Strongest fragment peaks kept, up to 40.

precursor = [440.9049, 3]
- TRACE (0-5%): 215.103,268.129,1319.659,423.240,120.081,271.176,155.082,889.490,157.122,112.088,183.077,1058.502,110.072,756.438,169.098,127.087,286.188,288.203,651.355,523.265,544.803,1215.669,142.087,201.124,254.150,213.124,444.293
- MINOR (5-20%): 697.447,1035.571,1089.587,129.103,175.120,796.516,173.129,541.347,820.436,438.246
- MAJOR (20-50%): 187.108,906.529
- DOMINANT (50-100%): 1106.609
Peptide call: DVAEVRKSFNR
Confidence: almost certain, 99%
Lower-ranked matches: none close
Chemical formula: C56H93N19O18 | Error: -1.3 ppm | Share of listed intensity explained: 66% | From protein: Glycogen phosphorylase, brain form (PYGB, P11216) | Residues: 24-34 | Observed mass: 1319.693 Da | Order not shown by the fragments: D1-V2, V5-R6, S8-N10
Fragment matches:
m/z 1106.609: y9
m/z 187.108: a2
m/z 906.529: y7
m/z 1035.571: y8
m/z 1089.587: y9-NH3
m/z 175.120: y1
m/z 215.103: b2
m/z 268.129: b3-H2O
m/z 120.081: F immonium
m/z 112.088: R-NH3 immonium
m/z 651.355: y5
m/z 523.265: y4
m/z 544.803: y9-H2O^2+

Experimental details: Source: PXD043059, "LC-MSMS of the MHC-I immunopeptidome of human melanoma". The sample comes from Homo sapiens. Recorded for this sample: extract: MHC class I immunoprecipitated peptides. Digestion: none; peptides measured without protease treatment. The experiment used orbitrap as its mass spectrometer.